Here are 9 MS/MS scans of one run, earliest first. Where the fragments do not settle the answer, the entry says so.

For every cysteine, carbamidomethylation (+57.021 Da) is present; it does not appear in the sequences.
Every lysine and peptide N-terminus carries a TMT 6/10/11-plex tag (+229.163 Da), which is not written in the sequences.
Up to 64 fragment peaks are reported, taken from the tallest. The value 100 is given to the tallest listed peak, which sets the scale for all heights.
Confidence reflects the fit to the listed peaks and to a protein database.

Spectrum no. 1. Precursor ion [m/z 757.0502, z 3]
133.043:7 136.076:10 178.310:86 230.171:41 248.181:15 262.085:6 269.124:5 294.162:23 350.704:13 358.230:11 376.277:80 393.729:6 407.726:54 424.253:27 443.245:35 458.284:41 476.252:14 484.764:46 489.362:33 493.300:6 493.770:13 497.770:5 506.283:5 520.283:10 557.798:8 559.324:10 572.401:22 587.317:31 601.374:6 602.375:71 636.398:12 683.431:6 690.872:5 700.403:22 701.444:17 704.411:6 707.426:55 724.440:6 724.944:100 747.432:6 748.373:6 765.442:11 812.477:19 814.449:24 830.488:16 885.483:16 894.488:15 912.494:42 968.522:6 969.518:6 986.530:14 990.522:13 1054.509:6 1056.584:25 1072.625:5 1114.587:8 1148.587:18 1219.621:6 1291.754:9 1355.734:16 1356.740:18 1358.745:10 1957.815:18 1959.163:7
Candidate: GHYLNATAGTCEEM(+15.99)IK (0.50); or GHYLNATAGTCEEM(+15.99)LK (0.50)
I/L variants: identical fragment masses.
Matched peaks for the leading candidate: y1 = 376.277, b5^2+ = 407.726, b7-H2O^2+ = 484.764, intact tag = 230.171, b6^2+ = 443.245, y2 = 489.362, b3 = 587.317, b2 = 424.253, b5 = 814.449, b3^2+ = 294.162, y3-CH4SO = 572.401, b4 = 700.403, y8-CH4SO = 1148.587, y4-CH4SO = 701.444, b6 = 885.483, y5-CH4SO = 830.488, y5 = 894.488, b7 = 986.530, b4^2+ = 350.704, b7^2+ = 493.770, y6-CH4SO = 990.522, y3 = 636.398, y4 = 765.442, a3 = 559.324, b8-H2O^2+ = 520.283, Imm-Y = 136.076, b9^2+ = 557.798, b9 = 1114.587, Imm-C(cam) = 133.043, y6 = 1054.509, y9-CH4SO = 1219.621, b7-H2O M+1 = 969.518, y4-H2O = 747.432, b7-H2O = 968.522, TC internal = 262.085

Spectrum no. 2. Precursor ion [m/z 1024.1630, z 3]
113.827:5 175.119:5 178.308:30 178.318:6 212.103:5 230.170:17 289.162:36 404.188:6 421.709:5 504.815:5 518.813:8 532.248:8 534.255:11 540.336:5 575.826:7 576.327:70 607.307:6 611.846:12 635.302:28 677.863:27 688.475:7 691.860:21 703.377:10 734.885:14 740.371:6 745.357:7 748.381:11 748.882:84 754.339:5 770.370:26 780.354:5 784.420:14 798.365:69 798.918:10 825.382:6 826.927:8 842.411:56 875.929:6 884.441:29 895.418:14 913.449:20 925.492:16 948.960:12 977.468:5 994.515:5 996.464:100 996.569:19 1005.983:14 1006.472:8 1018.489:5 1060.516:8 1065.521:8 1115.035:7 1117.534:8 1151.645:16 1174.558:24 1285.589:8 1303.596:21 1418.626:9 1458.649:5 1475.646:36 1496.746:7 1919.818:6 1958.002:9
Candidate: TKYGQDACNVGDEGGFAPNVQDNR (0.99)
Calculated monoisotopic mass: 3069.4616 Da | Bonds covered: 19 of 23 | Stretches of unproven order: T1-K2, Y3-Q5, N19-V20
Matched peaks: b9^2+ = 748.882, b6^2+ = 576.327, y7 = 842.411, y14 = 1475.646, y2 = 289.162, b12^2+ = 884.441, y11 = 1174.558, b8^2+ = 691.860, y12 = 1303.596, y8 = 913.449, intact tag = 230.170, b6 = 1151.645, b15^2+ = 1005.983, b7^2+ = 611.846, b13^2+ = 948.960, y13 = 1418.626, b5^2+ = 518.813, y9 = 1060.516, y10 = 1117.534, y4 = 532.248, b11^2+ = 826.927, y12-H2O = 1285.589, b9 = 1496.746, b2 = 688.475, y6 = 745.357, b17^2+ = 1115.035, b12-NH3^2+ = 875.929, y3 = 404.188, y18 = 1919.818, b9-NH3^2+ = 740.371, y7-NH3 = 825.382, p-NH3^3+ = 1018.489, y1 = 175.119, PN internal = 212.103, b14^2+ = 977.468, y7^2+ = 421.709

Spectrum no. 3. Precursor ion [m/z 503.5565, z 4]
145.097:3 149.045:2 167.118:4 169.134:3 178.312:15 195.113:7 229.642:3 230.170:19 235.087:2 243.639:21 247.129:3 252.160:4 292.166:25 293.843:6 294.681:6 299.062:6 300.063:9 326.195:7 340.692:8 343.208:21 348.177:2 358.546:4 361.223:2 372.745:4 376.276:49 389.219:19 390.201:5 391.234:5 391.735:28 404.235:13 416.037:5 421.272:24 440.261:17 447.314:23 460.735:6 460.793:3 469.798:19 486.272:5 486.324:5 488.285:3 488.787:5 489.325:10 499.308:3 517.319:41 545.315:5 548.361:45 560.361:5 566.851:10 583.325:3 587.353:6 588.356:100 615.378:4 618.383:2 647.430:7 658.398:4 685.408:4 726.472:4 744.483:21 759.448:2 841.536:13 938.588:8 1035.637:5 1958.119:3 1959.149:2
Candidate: SSIAPPPPPPPPVTAK (0.99)
Calculated monoisotopic mass: 2010.1919 Da | Bonds covered: 14 of 15 | Stretches of unproven order: S1-S2
Matched peaks: b4 = 588.356, y1 = 376.276, y3 = 548.361, b3 = 517.319, PPP internal = 292.166, y6^2+ = 421.272, y2 = 447.314, y5 = 744.483, intact tag = 230.170, y7^2+ = 469.798, PPPP internal = 389.219, y6 = 841.536, b2 = 404.235, y9^2+ = 566.851, a3 = 489.325, y7 = 938.588, y4 = 647.430, PP internal = 195.113, a4 = 560.361, y8 = 1035.637, PPPV internal = 391.234, PPPPP internal = 486.272, PP-CO internal = 167.118, y10^2+ = 615.378, y5^2+ = 372.745, b5 = 685.408, y5-H2O = 726.472, PPPPPP internal = 583.325, PPPPV internal = 488.285, y7-H2O^2+ = 460.793

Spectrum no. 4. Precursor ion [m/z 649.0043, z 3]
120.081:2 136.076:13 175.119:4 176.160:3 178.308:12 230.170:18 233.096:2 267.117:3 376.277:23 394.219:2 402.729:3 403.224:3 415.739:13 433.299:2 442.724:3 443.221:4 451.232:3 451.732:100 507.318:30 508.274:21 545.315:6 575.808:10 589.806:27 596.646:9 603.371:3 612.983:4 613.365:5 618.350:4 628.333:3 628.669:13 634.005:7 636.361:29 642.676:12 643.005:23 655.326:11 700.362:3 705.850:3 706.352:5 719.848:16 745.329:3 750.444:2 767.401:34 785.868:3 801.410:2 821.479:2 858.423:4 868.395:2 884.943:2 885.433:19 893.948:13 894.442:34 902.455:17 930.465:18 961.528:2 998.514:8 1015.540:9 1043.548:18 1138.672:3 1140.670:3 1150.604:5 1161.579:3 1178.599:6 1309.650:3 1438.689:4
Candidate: TREGNDLYMEMK (0.99)
Calculated monoisotopic mass: 1943.9851 Da | Bonds covered: 7 of 11 | Taxon: Arabidopsis thaliana | Stretches of unproven order: T1-N5
Matched peaks: b6^2+ = 451.732, y4 = 767.401, y2 = 507.318, y3 = 636.361, b8^2+ = 589.806, y1 = 376.277, p-H2O^3+ = 643.005, b7^2+ = 508.274, b6-NH3 = 885.433, intact tag = 230.170, y5 = 930.465, y6 = 1043.548, b6 = 902.455, b10^2+ = 719.848, Imm-Y = 136.076, b9^2+ = 655.326, b7 = 1015.540, b7-NH3 = 998.514, b8 = 1178.599, a8 = 1150.604, b6-NH3^2+ = 443.221, b10 = 1438.689, y3-H2O = 618.350, b6-H2O^2+ = 442.724, b8-NH3 = 1161.579, b9 = 1309.650, b5^2+ = 394.219

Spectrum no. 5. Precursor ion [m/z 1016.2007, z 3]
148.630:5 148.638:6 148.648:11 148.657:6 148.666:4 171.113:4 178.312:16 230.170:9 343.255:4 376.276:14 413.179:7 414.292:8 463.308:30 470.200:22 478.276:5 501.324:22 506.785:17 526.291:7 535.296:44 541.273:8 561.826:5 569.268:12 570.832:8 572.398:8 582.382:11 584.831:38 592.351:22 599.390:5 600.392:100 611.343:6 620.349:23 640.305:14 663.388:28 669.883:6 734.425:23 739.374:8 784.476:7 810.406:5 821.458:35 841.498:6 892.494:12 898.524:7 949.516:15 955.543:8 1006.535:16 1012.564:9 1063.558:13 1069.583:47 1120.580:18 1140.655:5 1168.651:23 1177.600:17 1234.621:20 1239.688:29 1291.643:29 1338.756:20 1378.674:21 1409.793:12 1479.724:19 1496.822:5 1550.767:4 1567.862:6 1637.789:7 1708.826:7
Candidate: LASVPSGGGGGVAVASATSGGGGGGGASAAESK (0.99)
Calculated monoisotopic mass: 3045.5733 Da | Bonds covered: 31 of 32 | Taxon: Arabidopsis thaliana | Stretches of unproven order: P5-S6
Matched peaks: b4 = 600.392, b11 = 1069.583, y6 = 821.458, y2 = 463.308, y14 = 1291.643, b13 = 1239.688, y4 = 663.388, b12 = 1168.651, y5 = 734.425, y3 = 592.351, b3 = 501.324, y15 = 1378.674, y13 = 1234.621, b14 = 1338.756, y16 = 1479.724, y11 = 1120.580, y12 = 1177.600, y9 = 1006.535, y8 = 949.516, y1 = 376.276, y10 = 1063.558, b15 = 1409.793, y7 = 892.494, b4-H2O = 582.382, intact tag = 230.170, b10 = 1012.564, a4 = 572.398, b2 = 414.292, b9 = 955.543, b6 = 784.476, PSGGGG internal = 413.179, b8 = 898.524, y18 = 1637.789, y19 = 1708.826, b7 = 841.498, b17 = 1567.862, b16 = 1496.822, a12 = 1140.655, b1 = 343.255, y17 = 1550.767, VA internal = 171.113

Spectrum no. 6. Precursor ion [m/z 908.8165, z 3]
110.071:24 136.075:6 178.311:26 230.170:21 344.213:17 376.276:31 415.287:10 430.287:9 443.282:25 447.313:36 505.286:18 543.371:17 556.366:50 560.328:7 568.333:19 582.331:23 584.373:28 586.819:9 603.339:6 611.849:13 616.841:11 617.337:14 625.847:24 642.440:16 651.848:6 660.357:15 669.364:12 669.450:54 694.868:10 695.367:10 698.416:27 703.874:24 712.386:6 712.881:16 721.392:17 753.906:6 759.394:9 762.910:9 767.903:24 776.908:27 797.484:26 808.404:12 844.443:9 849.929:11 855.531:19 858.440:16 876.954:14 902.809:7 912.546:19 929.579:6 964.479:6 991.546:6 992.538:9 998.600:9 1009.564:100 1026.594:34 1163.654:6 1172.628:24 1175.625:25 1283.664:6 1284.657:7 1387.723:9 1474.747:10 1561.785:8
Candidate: NVIIWGNHSSSQYPDVNHAK (0.99)
Calculated monoisotopic mass: 2723.4185 Da | Bonds covered: 18 of 19 | Stretches of unproven order: P14-D15
Matched peaks: y7 = 1009.564, b4 = 669.450, b3 = 556.366, y2 = 447.313, b7 = 1026.594, y1 = 376.276, y3 = 584.373, b12^2+ = 776.908, y4 = 698.416, y5 = 797.484, b2 = 443.282, b9^2+ = 625.847, y8 = 1172.628, Imm-H = 110.071, b11-H2O^2+ = 703.874, b12-H2O^2+ = 767.903, b8^2+ = 582.331, intact tag = 230.170, b6 = 912.546, b5 = 855.531, y7^2+ = 505.286, b1 = 344.213, b13^2+ = 858.440, b11^2+ = 712.881, b10-H2O^2+ = 660.357, b9-NH3^2+ = 617.337, b10^2+ = 669.364, y13^2+ = 849.929, b9-H2O^2+ = 616.841, y11 = 1474.747, a2 = 415.287, y2-NH3 = 430.287, y10 = 1387.723, a7 = 998.600, y7-NH3 = 992.538, y8^2+ = 586.819, y12 = 1561.785, y9-NH3 M+1 = 1284.657, p-H2O^3+ = 902.809, b8 = 1163.654, y9-NH3 = 1283.664, Imm-Y = 136.075, y7-H2O = 991.546, b15^2+ = 964.479

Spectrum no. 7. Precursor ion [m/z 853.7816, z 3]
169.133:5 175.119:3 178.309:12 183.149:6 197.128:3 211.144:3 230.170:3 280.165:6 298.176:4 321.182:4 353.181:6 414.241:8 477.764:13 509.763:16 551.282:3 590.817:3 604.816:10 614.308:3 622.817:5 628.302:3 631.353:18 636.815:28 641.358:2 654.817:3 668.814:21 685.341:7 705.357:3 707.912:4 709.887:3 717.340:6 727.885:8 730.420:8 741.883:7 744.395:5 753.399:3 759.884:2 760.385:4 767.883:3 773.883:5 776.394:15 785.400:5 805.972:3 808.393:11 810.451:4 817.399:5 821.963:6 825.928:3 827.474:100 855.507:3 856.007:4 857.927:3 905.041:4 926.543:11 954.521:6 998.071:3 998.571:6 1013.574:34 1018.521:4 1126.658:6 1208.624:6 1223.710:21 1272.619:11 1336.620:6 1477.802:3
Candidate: RGM(+15.99)DVVDM(+15.99)GNPLSVPVGGATLGR (0.90)
Calculated monoisotopic mass: 2558.3148 Da | Bonds covered: 10 of 22 | Taxon: Arabidopsis thaliana | Stretches of unproven order: R1-D4, V5-D7, M8-N10, G17-G22
Matched peaks: y9 = 827.474, y11 = 1013.574, b10^2+ = 668.814, y13 = 1223.710, y7 = 631.353, b7^2+ = 509.763, y10 = 926.543, b13-H2O^2+ = 808.393, b10-CH4SO = 1272.619, y8 = 730.420, y9^2+ = 414.241, y12 = 1126.658, PLS-H2O internal = 280.165, b7-CH4SO = 954.521, b11^2+ = 717.340, b10 = 1336.620, PL-CO internal = 183.149, b4^2+ = 353.181, b12^2+ = 773.883, b13^2+ = 817.399, VP-CO internal = 169.133, b7 = 1018.521, PLS internal = 298.176, y9-NH3 = 810.451, b4 = 705.357, intact tag = 230.170, y1 = 175.119, VP internal = 197.128, PL internal = 211.144, b14-H2O^2+ = 857.927, b4-CH4SO = 641.358

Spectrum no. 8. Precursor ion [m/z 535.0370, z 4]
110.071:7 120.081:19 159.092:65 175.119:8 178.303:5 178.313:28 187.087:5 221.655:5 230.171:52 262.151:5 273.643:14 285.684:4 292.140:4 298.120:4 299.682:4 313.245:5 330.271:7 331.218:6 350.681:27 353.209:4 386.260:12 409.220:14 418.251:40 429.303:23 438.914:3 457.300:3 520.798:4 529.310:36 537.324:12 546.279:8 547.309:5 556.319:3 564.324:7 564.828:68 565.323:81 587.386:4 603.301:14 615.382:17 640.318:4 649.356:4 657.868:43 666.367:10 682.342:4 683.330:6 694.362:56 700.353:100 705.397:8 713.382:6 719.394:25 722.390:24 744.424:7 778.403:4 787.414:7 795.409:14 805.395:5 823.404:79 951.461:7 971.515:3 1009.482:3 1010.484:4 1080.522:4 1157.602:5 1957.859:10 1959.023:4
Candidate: TSFEEWAKPGHFSR (0.99)
Calculated monoisotopic mass: 2136.1158 Da | Bonds covered: 13 of 13 | Taxon: Arabidopsis thaliana | Stretches of unproven order: none
Matched peaks: y6 = 700.353, b3 = 565.323, b5 = 823.404, y8^2+ = 564.828, Imm-W = 159.092, b4 = 694.362, intact tag = 230.171, y9^2+ = 657.868, b2 = 418.251, y7^2+ = 529.310, y6^2+ = 350.681, b8^2+ = 719.394, y10^2+ = 722.390, AK internal = 429.303, Imm-F = 120.081, WAK internal = 615.382, y4^2+ = 273.643, y3 = 409.220, a5 = 795.409, y5 = 603.301, a3 = 537.324, a4 = 666.367, y4 = 546.279, y1 = 175.119, Imm-H = 110.071, EWAK internal = 744.424, y6-NH3 = 683.330, b1 = 331.218, y10-H2O^2+ = 713.382, y2 = 262.151, b3-H2O = 547.309, b5-H2O = 805.395, b6 M+1 = 1010.484, PGH internal = 292.140, y9-NH3^2+ = 649.356, b7 = 1080.522, y7-NH3^2+ = 520.798, y11-NH3^2+ = 778.403, y7^3+ = 353.209, y6-H2O = 682.342, y8-NH3^2+ = 556.319, b6 = 1009.482, y9^3+ = 438.914

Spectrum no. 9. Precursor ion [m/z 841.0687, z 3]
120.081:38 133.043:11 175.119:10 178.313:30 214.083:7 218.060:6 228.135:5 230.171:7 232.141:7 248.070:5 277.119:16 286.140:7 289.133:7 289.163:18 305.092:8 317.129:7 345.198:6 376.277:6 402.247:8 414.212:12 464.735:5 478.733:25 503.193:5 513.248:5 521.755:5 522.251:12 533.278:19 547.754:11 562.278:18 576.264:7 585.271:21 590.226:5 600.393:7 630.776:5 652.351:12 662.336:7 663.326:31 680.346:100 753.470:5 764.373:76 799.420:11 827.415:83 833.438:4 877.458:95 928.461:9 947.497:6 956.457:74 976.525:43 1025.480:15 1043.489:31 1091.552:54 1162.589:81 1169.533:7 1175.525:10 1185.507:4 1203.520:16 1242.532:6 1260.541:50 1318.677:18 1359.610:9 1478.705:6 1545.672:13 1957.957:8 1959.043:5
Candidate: DSTFFESCGVADVITTCLGGR (0.99)
Calculated monoisotopic mass: 2520.1828 Da | Bonds covered: 19 of 20 | Stretches of unproven order: S2-T3
Matched peaks: b4 = 680.346, y8 = 877.458, b5 = 827.415, y11 = 1162.589, y7 = 764.373, b6 = 956.457, y10 = 1091.552, b9 = 1260.541, y9 = 976.525, Imm-F = 120.081, y6 = 663.326, b7 = 1043.489, b3 = 533.278, y5 = 562.278, y3 = 289.163, y13 = 1318.677, FE internal = 277.119, b8 = 1203.520, b7-H2O = 1025.480, b12 = 1545.672, a4 = 652.351, Imm-C(cam) = 133.043, a5 = 799.420, y1 = 175.119, a8 = 1175.525, b10 = 1359.610, a6 = 928.461, y4 = 402.247, SCG internal = 305.092, VAD internal = 286.140, intact tag = 230.171, b4-H2O = 662.336, CGV internal = 317.129, y2 = 232.141, CG internal = 218.060, b9-H2O = 1242.532, y14 = 1478.705, b1 = 345.198, GVA internal = 228.135, SC internal = 248.070, b8-H2O = 1185.507

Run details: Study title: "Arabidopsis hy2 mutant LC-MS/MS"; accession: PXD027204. The material is from Arabidopsis thaliana. Sample conditions: strain: Col-4; material: seedlings; genotype: wild type; medium: half-strength Murashige and Skoog, 1% sucrose, agar; fraction: 5. The digest was prepared with trypsin. Fragment spectra were generated by HCD and measured on Orbitrap Fusion Lumos.